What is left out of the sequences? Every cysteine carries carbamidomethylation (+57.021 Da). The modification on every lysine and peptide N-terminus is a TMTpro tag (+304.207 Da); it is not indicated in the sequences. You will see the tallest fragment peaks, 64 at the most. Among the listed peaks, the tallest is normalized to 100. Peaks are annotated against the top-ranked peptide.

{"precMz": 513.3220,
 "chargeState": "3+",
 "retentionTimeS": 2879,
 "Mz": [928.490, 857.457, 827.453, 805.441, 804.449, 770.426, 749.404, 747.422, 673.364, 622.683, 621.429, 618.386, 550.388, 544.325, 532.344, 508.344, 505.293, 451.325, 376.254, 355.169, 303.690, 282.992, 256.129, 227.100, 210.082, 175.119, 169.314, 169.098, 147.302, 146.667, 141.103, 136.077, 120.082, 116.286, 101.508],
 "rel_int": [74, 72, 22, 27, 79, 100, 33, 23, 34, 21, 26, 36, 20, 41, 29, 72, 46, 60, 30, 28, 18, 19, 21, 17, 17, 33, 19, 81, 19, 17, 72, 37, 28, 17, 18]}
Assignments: 451.325 y1; 508.344 y2; 621.429 y3; 376.254 b1; 505.293 b2; 618.386 b3; 747.422 b4; 804.449 b5
ID: AELEGLLGK
How sure: near certain
Also possible: none
Theoretical neutral mass: 1536.9372 Da | Bonds covered: 8 of 8 | Organism: Mus musculus | Observed mass: 1536.944 Da | Stretches of unproven order: none

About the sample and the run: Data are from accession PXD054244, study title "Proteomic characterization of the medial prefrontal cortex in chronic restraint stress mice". The specimen is from Mus musculus. Recorded for this sample: material: medial prefrontal cortex. Protease: trypsin. Spectra from Orbitrap Fusion Lumos.